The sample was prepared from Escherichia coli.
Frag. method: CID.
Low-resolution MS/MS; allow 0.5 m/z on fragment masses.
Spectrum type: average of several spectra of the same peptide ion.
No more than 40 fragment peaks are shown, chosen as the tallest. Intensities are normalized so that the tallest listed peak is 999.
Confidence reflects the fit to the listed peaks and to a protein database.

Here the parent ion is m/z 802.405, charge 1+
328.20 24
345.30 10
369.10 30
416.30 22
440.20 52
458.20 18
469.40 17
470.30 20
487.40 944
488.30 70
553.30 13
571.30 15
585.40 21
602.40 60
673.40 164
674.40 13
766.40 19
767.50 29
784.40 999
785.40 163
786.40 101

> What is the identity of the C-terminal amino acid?
Arginine, symbol R.

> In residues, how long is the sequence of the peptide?
8 amino acid residues.

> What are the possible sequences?
  EADAALGR, 99%

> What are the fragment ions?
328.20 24 ?
345.30 10 ?
369.10 30 b4-H2O
416.30 22 y4
440.20 52 b5-H2O
458.20 18 ?
469.40 17 ?
470.30 20 ?
487.40 944 y5
488.30 70 y5 isotope
553.30 13 ?
571.30 15 ?
585.40 21 ?
602.40 60 y6
673.40 164 y7
674.40 13 y7 isotope
766.40 19 ?
767.50 29 ?
784.40 999 precursor-H2O
785.40 163 ?
786.40 101 ?

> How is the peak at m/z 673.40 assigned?
The ion at m/z 673.40 is y7, corresponding to the last 7 residues (ADAALGR), charge 1+.